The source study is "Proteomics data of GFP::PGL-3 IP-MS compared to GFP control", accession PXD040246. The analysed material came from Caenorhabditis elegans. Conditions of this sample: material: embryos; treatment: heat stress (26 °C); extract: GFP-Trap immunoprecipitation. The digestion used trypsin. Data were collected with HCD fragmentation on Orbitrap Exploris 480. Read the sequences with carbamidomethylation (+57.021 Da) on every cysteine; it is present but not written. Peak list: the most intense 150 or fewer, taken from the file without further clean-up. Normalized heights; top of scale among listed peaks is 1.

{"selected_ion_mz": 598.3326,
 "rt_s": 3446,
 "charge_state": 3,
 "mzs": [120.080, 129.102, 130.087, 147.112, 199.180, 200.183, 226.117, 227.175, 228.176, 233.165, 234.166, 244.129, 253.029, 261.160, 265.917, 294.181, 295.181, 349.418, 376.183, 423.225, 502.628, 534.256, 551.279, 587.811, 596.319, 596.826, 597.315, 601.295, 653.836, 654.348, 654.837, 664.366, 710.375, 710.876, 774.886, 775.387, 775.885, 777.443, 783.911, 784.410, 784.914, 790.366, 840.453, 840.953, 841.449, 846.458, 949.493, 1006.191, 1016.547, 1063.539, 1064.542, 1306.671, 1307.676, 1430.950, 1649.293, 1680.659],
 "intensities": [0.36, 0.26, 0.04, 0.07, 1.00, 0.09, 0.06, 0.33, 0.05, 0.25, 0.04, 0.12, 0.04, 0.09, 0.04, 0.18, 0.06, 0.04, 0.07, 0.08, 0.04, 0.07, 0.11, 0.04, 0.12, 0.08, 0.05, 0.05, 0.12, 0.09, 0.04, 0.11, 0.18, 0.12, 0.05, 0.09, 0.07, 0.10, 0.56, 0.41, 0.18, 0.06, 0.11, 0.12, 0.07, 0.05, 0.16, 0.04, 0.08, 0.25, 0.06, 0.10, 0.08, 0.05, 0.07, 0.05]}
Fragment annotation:
F immonium 120.080
y1-H2O 129.102
y1-NH3 130.087
y1 147.112
a2 199.180
a2 isotope 200.183
b2 227.175
b2 isotope 228.176
internal LF-CO 233.165
internal LF-CO isotope 234.166
internal DK 244.129
internal LF 261.160
y2 294.181
y2 isotope 295.181
internal FLD 376.183
y3 423.225
y4-NH3 534.256
y4 551.279
y10-NH3 2+ 587.811
y10 2+ 596.319
y10 2+ isotope 596.826
y11 2+ 653.836
y5 664.366
y12 2+ 710.375
y12 2+ isotope 710.876
y13-NH3 2+ 775.387
y13-NH3 2+ isotope 775.885
y6 777.443
y13 2+ 783.911
y13 2+ isotope 784.410
y13 2+ 2nd isotope 784.914
y14 2+ 840.453
y14 2+ isotope 840.953
y14 2+ 2nd isotope 841.449
y8 949.493
b9 1016.547
y9 1063.539
y9 isotope 1064.542
y11 1306.671
y11 isotope 1307.676
Best hit: LLFLDKNGDLLQEFK 99%
PTMs: none
Theoretical neutral mass: 1791.9771 Da
Cleavages seen: 13 of 14
Organism: Caenorhabditis elegans